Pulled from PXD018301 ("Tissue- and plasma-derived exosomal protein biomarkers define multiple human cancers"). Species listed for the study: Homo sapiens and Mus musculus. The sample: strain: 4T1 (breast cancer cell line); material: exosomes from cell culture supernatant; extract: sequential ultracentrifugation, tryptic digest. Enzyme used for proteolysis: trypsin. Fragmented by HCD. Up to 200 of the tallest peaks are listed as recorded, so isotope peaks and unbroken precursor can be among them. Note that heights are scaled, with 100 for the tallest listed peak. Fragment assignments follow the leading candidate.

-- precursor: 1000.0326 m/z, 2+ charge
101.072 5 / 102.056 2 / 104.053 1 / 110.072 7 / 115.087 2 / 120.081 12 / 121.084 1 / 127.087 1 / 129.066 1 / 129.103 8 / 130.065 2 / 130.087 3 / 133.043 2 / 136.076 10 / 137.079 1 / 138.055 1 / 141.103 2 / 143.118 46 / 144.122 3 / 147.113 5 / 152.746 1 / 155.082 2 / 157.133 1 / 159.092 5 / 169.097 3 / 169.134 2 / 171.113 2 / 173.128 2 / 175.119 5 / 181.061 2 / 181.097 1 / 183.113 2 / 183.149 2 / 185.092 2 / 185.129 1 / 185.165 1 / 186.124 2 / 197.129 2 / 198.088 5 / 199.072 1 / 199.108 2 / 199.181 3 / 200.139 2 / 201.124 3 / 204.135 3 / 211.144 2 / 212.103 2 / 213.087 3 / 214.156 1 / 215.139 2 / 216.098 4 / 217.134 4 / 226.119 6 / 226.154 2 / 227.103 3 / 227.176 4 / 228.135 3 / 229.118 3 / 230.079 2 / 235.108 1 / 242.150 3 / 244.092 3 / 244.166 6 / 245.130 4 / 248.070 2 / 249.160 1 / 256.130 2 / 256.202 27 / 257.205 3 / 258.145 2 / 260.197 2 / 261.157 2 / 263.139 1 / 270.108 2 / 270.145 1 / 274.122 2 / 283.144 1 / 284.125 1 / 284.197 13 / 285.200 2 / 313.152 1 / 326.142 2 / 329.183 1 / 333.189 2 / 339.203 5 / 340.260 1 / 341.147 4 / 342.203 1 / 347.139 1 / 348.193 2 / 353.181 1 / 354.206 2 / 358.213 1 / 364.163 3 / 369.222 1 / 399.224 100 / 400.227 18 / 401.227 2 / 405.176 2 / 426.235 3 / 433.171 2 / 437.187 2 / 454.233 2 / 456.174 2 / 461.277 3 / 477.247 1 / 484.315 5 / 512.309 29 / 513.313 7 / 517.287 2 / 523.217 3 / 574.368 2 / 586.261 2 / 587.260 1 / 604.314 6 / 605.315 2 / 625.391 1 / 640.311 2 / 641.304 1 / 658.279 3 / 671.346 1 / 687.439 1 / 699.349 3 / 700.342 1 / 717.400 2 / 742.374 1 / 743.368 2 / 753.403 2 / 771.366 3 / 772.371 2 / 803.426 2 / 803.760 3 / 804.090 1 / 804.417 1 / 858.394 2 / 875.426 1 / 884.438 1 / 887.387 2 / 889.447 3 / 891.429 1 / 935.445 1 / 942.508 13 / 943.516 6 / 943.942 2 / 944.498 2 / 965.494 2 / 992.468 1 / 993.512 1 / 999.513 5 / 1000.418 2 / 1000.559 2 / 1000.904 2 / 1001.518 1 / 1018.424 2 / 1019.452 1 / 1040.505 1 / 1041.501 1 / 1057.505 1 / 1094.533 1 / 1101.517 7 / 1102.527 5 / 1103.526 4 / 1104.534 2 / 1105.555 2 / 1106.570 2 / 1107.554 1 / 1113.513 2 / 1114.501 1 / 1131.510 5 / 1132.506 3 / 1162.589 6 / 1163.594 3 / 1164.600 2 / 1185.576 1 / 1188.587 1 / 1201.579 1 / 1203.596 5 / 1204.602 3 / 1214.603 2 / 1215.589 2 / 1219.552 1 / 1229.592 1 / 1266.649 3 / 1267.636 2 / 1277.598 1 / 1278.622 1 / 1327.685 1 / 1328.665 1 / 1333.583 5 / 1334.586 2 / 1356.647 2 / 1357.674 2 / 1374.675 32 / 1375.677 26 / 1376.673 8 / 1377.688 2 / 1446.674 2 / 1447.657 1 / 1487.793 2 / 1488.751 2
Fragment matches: 147.113 = y1 +K, 244.166 = y2 +P, 604.314 = y5 +SC[Carbamidomethyl]L, 717.400 = y6 +I, 942.508 = y8 +PQ, 1162.589 = y10 +GY, 1374.675 = y12 +PD, 171.113 = b1 +[Carbamidomethyl]-I, 284.197 = b2 +I, 399.224 = b3 +D, 512.309 = b4 +L, 625.391 = b5 +I, 129.103 = y1-H2O, 130.087 = y1-NH3, 226.154 = y2-H2O, 143.118 = a1, 256.202 = a2, 484.315 = a4, 173.128 = internal-IS-CO, 183.113 = internal-IS-H2O, 183.149 = internal-IP-CO, 185.092 = internal-PD-CO, 199.181 = internal-LI-CO, 201.124 = internal-IS, 211.144 = internal-IP, 213.087 = internal-PD, 214.156 = internal-QI-CO, 226.119 = internal-PQ, 227.176 = internal-LI, 229.118 = internal-ID, 242.150 = internal-QI, 248.070 = internal-SC[Carbamidomethyl], 270.108 = internal-PDG, 274.122 = internal-C[Carbamidomethyl]L, 329.183 = internal-QIS, 339.203 = internal-PQI, 342.203 = internal-IDL, 426.235 = internal-PQIS, 433.171 = internal-PDGY, 658.279 = internal-PDGYPQ, 699.349 = internal-PQISC[Carbamidomethyl]L, 101.072 = immonium Q, 133.043 = immonium C(cam), 136.076 = immonium Y, 137.079 = immonium Y iso1, 144.122 = a1 iso1, 257.205 = a2 iso1, 285.200 = b2 iso1, 400.227 = b3 iso1, 401.227 = b3 iso2, 513.313 = b4 iso1, 605.315 = y5 iso1, 943.516 = y8 iso1, 1163.594 = y10 iso1, 1164.600 = y10 iso2, 1375.677 = y12 iso1, 1376.673 = y12 iso2, 1377.688 = y12 iso3
First choice: [Carbamidomethyl]-IIDLIPDGYPQISC[Carbamidomethyl]LPK
Posterior probability: 0.90
Runners-up: nothing close
Formula: C91H147N21O27S | Matched intensity: 61% | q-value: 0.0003 | Taxon: Mus musculus | Stretches of unproven order: P6-D7, G8-Y9, P10-Q11, S13-L15